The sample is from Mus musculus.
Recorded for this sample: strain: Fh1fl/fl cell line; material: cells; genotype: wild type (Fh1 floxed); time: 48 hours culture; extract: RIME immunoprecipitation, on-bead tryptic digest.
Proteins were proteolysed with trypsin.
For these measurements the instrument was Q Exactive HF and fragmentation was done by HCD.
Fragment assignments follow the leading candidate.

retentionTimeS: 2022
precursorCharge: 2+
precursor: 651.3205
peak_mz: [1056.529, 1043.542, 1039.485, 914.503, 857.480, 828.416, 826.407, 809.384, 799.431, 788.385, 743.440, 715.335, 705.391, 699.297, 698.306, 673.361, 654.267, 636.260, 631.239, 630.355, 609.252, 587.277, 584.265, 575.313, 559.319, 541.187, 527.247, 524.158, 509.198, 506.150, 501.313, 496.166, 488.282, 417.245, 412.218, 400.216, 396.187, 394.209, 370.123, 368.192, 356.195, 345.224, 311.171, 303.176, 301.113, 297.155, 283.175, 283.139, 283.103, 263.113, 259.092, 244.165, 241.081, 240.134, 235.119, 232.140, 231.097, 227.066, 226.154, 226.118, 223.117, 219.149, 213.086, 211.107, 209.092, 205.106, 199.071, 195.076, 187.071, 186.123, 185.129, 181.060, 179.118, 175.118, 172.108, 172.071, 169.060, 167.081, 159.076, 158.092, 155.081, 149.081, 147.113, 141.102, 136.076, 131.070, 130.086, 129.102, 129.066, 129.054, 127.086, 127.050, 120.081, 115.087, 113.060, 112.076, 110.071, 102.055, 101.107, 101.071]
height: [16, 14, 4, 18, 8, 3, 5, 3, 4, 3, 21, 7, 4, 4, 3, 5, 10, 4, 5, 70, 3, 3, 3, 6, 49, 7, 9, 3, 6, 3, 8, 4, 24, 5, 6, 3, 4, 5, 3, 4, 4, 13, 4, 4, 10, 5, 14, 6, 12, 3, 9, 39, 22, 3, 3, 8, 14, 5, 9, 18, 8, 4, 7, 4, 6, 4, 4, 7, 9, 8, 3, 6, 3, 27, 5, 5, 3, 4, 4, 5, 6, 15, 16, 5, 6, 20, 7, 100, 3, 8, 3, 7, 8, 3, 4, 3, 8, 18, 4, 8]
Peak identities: {"y1": 175.118, "y2": 417.245, "y3": 488.282, "y4": 559.319, "y5": 630.355, "y6": 743.440, "y7": 857.480, "y8": 914.503, "y9": 1043.542, "b2": 259.092, "y1-NH3": 158.092, "y2-NH3": 400.216, "b2-H2O": 241.081, "b3-H2O": 370.123, "b5-H2O": 541.187, "b6-H2O": 654.267, "a1": 102.055, "a2": 231.097, "int(EGN-H2O)": 283.103, "int(EGN)": 301.113, "int(GNLA)": 356.195}
Peptide: EEEGNLAAAK[Glutaryl]R (90%)
Elemental formula: C53H88N16O22 | Bond coverage: 9 of 10 | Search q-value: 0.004 | Protein: Cingulin (Cgn, P59242) | Residues: 774-784 | Organism: Mus musculus | Neutral mass: 1300.626 Da | Order not shown by the fragments: none